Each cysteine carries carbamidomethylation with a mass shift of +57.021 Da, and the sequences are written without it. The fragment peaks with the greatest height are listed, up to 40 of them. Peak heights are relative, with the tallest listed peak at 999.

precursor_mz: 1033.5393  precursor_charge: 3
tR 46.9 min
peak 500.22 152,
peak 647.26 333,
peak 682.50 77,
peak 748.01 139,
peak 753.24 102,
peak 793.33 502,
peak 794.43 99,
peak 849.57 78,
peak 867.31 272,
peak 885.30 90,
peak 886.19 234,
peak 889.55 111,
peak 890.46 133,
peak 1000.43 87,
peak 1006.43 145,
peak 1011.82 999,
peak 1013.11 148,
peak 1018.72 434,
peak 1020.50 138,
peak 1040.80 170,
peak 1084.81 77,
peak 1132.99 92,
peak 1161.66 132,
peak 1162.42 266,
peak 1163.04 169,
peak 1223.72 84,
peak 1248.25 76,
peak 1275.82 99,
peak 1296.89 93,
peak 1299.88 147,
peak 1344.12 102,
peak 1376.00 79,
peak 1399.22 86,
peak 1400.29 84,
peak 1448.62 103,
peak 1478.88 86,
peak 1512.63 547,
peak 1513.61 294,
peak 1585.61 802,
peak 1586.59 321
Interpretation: QLMQFKPNVQDAIPIEEVESAESIVKR
Match confidence: very likely
PTMs: none
Elemental formula: C136H224N36O44S
Theoretical neutral mass: 3097.6118 Da
Error: -5.1 ppm
Cleavages seen: 6 of 26
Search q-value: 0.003
Taxon: Trichococcus patagoniensis
Fragment ions: y14^2 (793.33); y16^2 (885.30); y8 (889.55); y9-H2O (1000.43); y9 (1018.72); b18^2 (1040.80); y21^2 (1162.42); y23^2 (1299.88); y14 (1585.61); y14 13C (1586.59)

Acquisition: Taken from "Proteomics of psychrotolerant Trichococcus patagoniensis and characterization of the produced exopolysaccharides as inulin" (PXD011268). Species sampled: Trichococcus patagoniensis. Sample conditions: strain: DSM 18806T; material: cells; treatment: growth at 30 °C; extract: French press lysate, in-gel tryptic digest; fraction: gel slice a. Proteins were cut into peptides with trypsin. Which instrument and fragmentation? LTQ Orbitrap and CID. Low-resolution MS/MS; allow 0.5 m/z on fragment masses.